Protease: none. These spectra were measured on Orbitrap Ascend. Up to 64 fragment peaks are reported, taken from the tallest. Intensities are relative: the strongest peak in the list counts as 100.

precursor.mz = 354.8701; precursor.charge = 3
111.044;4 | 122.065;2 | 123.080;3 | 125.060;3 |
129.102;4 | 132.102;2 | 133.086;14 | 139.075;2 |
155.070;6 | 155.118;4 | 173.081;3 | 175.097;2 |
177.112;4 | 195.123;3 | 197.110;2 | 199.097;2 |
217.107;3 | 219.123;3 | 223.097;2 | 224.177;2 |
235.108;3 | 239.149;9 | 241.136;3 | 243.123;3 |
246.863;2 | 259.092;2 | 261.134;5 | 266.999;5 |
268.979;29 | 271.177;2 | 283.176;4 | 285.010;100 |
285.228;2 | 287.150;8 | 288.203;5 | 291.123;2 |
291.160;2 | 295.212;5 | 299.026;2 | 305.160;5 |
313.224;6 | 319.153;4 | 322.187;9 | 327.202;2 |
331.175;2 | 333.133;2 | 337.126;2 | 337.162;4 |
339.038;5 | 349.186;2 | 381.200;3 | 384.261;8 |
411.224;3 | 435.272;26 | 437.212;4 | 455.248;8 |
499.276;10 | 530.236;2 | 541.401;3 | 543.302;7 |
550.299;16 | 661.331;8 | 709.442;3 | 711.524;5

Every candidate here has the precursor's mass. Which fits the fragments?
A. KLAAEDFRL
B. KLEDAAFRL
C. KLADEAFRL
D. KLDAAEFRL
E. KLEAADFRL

Candidate A, KLAAEDFRL.

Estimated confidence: 0.99
Labelled peaks: 435.272 = y3, 550.299 = y4, 661.331 = y5-H2O, 384.261 = b4, 313.224 = b3, 288.203 = y2, 295.212 = b3-H2O, 271.177 = y2-NH3, 285.228 = a3, 132.102 = y1, 224.177 = b2-H2O